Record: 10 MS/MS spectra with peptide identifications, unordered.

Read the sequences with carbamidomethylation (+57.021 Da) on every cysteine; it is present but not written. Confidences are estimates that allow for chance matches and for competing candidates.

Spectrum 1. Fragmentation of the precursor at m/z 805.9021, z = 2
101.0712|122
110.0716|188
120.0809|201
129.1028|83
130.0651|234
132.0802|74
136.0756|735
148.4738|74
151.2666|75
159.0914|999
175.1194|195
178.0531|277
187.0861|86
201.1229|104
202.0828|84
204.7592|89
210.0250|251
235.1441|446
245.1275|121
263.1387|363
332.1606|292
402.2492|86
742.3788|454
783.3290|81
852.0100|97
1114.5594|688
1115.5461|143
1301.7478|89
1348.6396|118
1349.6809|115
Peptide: YVSFPFQPQNLDR
Match probability: 90%
Calculated monoisotopic mass: 1609.7889 Da; Error: +0.5 ppm; Residues the ladder does not order: Y1-V2, S3-F4, P5-Q7, P8-D12
Explained peaks: {"175.1194": "y1", "742.3788": "y6", "1114.5594": "y9", "1348.6396": "y11", "263.1387": "b2", "245.1275": "b2-H2O", "332.1606": "b3-H2O", "235.1441": "a2", "101.0712": "Q immonium", "120.0809": "F immonium", "136.0756": "Y immonium"}

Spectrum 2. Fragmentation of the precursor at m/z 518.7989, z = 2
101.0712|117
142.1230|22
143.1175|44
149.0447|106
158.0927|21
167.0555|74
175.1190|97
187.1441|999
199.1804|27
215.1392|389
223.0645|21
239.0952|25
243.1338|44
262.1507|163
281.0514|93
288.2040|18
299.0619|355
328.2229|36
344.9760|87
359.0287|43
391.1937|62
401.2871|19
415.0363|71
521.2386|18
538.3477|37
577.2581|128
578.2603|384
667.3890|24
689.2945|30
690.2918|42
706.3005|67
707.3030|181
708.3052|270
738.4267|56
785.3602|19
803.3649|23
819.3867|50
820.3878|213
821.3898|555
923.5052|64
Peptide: LGQAEHLIR
Match probability: 90%
Calculated monoisotopic mass: 1035.5825 Da; Error: +0.7 ppm; Residues the ladder does not order: G2-Q3
Explained peaks: {"175.1190": "y1", "288.2040": "y2", "401.2871": "y3", "538.3477": "y4", "667.3890": "y5", "738.4267": "y6", "923.5052": "y8", "158.0927": "y1-NH3", "143.1175": "a2", "101.0712": "Q immonium"}

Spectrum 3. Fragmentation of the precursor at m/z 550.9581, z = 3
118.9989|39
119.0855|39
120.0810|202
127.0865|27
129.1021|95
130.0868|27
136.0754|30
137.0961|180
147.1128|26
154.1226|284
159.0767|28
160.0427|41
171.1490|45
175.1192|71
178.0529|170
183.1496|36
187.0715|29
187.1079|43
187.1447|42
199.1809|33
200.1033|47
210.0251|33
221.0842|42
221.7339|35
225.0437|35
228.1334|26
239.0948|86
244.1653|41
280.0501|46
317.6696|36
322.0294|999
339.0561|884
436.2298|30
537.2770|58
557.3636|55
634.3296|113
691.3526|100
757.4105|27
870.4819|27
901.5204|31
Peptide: INDKVSVGFGPTFNR
Match probability: 90%
Calculated monoisotopic mass: 1649.8526 Da; Error: -0.1 ppm; Residues the ladder does not order: I1-N2, D3-F9, F13-N14
Explained peaks: {"175.1192": "y1", "436.2298": "y3", "537.2770": "y4", "634.3296": "y5", "317.6696": "y5^2", "691.3526": "y6", "228.1334": "b2", "120.0810": "F immonium"}

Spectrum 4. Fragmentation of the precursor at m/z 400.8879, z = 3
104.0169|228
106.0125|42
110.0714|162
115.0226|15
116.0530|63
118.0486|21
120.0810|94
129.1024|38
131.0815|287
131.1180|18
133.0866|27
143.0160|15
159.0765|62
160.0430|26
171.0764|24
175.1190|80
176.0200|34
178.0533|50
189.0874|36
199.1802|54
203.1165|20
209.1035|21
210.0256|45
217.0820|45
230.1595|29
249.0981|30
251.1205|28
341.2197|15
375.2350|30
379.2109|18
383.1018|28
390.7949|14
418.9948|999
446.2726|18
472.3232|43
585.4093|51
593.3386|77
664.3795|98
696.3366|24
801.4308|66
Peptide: SALQHAFALSR
Match probability: 99%
Calculated monoisotopic mass: 1199.6411 Da; Error: +0.6 ppm; Residues the ladder does not order: S1-A2, L3-Q4, L9-S10
Explained peaks: {"175.1190": "y1", "375.2350": "y3", "446.2726": "y4", "593.3386": "y5", "664.3795": "y6", "801.4308": "y7", "159.0765": "b2", "131.0815": "a2", "379.2109": "internal LQH", "110.0714": "H immonium", "120.0810": "F immonium"}

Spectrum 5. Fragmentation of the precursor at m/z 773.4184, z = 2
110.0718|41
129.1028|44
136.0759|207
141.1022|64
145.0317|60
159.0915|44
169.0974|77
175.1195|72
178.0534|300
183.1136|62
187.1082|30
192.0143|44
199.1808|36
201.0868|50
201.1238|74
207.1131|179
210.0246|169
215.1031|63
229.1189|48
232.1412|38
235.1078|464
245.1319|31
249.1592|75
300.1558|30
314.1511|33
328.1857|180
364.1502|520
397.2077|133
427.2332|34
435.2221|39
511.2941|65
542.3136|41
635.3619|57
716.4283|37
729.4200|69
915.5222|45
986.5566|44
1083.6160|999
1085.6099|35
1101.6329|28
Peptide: YAEVPASVAEAIVAR
Match probability: 99%
Calculated monoisotopic mass: 1544.8199 Da; Error: +1.5 ppm; Residues the ladder does not order: Y1-A2, S7-V8, A9-A14
Explained peaks: {"175.1195": "y1", "729.4200": "y7", "915.5222": "y9", "986.5566": "y10", "1083.6160": "y11", "542.3136": "y11^2", "235.1078": "b2", "364.1502": "b3", "207.1131": "a2", "141.1022": "internal PA-CO", "169.0974": "internal PA", "187.1082": "internal SV", "201.0868": "internal AE", "201.1238": "internal EV-CO", "229.1189": "internal EV", "300.1558": "internal AEV", "397.2077": "internal AEVP", "136.0759": "Y immonium"}

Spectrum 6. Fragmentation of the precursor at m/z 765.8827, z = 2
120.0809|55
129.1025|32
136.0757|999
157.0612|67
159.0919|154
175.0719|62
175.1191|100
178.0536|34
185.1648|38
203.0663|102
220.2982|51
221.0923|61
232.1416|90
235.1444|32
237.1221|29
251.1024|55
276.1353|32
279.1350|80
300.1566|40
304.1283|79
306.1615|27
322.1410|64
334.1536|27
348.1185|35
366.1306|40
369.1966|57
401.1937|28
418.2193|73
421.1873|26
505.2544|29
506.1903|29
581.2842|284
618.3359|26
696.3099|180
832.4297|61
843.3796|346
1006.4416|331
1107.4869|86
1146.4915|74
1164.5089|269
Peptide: LGEDNGLDVLAQMR
Match probability: 90%
Calculated monoisotopic mass: 1529.7508 Da; Error: +0.0 ppm; Residues the ladder does not order: L1-E3, D4-L7, D8-V9, A11-Q12
Explained peaks: {"175.1191": "y1", "306.1615": "y2", "505.2544": "y4", "618.3359": "y5", "832.4297": "y7", "300.1566": "b3"}

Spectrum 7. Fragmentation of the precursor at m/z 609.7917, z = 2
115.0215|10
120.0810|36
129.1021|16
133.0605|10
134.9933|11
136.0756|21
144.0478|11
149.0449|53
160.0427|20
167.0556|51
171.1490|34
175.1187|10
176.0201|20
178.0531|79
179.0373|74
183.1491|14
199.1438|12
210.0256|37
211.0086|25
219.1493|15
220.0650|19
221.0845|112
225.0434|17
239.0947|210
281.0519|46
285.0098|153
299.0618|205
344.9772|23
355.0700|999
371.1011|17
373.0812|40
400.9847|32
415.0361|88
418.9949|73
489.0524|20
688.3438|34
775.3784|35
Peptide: ADGSLSPLDMGR
Match probability: 90%
Calculated monoisotopic mass: 1217.5710 Da; Error: -1.8 ppm; Residues the ladder does not order: A1-L5, P7-G11
Explained peaks: {"175.1187": "y1", "688.3438": "y6", "775.3784": "y7"}

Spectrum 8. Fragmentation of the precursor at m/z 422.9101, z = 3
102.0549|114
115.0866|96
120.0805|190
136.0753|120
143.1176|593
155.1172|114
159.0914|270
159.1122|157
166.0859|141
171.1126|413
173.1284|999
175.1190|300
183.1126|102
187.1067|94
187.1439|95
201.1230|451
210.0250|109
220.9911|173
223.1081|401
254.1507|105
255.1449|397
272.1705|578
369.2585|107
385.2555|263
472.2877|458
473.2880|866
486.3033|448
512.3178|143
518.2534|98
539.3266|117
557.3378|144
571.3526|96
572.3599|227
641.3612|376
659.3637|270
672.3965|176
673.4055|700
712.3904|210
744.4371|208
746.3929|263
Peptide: VRIPVSPEVDR
Match probability: 90%
Calculated monoisotopic mass: 1265.7092 Da; Error: -0.6 ppm; Residues the ladder does not order: V1-I3, P4-P7, E8-D10
Explained peaks: {"175.1190": "y1", "518.2534": "y4", "369.2585": "b3", "120.0805": "b2-NH3^2", "102.0549": "E immonium"}

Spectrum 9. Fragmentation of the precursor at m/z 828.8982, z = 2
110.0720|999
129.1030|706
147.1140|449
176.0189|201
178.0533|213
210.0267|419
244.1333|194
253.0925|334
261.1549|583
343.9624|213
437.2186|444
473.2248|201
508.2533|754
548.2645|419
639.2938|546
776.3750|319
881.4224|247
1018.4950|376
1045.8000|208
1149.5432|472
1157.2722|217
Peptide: ALDHAMIELDGTENK
Match probability: 99%
Calculated monoisotopic mass: 1655.7825 Da; Error: -0.4 ppm; Residues the ladder does not order: A1-H4, I7-E8, L9-D10, G11-E13
Explained peaks: {"147.1140": "y1", "261.1549": "y2", "548.2645": "y5", "776.3750": "y7", "1018.4950": "y9", "1149.5432": "y10", "437.2186": "b4", "508.2533": "b5", "639.2938": "b6", "881.4224": "b8", "129.1030": "y1-H2O", "244.1333": "y2-NH3", "253.0925": "internal DH", "110.0720": "H immonium"}

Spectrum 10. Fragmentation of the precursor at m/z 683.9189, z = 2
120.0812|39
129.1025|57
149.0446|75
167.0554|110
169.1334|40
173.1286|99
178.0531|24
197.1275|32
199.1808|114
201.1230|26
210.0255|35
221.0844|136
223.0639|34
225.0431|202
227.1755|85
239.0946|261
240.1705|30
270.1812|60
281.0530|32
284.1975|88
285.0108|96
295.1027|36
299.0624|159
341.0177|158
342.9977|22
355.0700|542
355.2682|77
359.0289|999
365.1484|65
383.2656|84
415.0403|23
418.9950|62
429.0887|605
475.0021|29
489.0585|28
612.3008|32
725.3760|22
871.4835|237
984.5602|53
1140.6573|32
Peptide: LLGVIPESQAVLK
Match probability: 90%
Calculated monoisotopic mass: 1365.8232 Da; Error: +0.1 ppm; Residues the ladder does not order: P6-K13
Explained peaks: {"871.4835": "y8", "984.5602": "y9", "1140.6573": "y11", "227.1755": "b2", "284.1975": "b3", "383.2656": "b4", "129.1025": "y1-H2O", "199.1808": "a2", "355.2682": "a4"}

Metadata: The enzyme used for digestion was trypsin. These spectra were measured on Orbitrap Fusion. Where isotope peaks gave a fragment's charge, it was converted to its singly charged m/z.